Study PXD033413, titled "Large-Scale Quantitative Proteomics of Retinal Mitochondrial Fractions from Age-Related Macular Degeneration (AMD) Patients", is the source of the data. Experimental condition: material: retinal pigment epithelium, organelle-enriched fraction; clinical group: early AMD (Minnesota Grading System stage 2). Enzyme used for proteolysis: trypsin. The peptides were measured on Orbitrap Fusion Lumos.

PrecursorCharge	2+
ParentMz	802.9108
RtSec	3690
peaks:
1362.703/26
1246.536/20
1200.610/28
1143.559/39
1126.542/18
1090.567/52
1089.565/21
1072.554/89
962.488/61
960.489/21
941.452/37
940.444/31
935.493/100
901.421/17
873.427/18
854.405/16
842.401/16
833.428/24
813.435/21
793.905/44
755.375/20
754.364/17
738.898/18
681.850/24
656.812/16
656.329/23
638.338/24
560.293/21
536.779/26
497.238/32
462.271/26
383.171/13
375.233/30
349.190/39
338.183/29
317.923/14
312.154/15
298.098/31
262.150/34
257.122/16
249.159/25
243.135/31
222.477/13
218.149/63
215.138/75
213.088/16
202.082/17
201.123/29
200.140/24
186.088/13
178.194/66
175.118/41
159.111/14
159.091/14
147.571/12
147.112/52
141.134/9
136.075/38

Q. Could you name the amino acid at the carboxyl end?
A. Lysine, K.

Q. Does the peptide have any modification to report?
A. No, nothing to report.

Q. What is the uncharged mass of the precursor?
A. 1603.807 Da, where the mass equals 2 times (m/z − 1.00728).

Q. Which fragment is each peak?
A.
y(1)+ +K 147.112
y(2)+ +A 218.149
y(3)+ +M 349.190
y(4)+ +L 462.271
y(7)+ +ELE 833.428
y(8)+ +E 962.488
y(9)+ +K 1090.567
y(11)++ +NA 638.338
y(12)+ +S 1362.703
y(12)++ 681.850
b(2)+ +EL 243.135
b(8)+ 901.421
b(10)+ +LE 1143.559
y(2)-H2O+ 200.140
y(2)-NH3+ 201.123
y(9)-H2O+ 1072.554
y(9)-H2O++ 536.779
b(3)-H2O+ 312.154
b(5)-H2O+ 497.238
b(7)-H2O+ 754.364
b(10)-NH3+ 1126.542
a(2)+ 215.138
a(8)+ 873.427
precursor-H2O++ 793.905
int. NA 186.088
int. SN 202.082

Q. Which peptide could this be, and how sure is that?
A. ELSNAKEELELMAK
Confidence: firm, 99%
Alternatives: none close

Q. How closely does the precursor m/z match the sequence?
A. Computed m/z 802.9136, giving -3.5 ppm error.

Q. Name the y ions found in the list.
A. y1, y2, y3, y4, y7, y8, y9, y11 and y12.

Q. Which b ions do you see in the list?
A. b2, b8 and b10.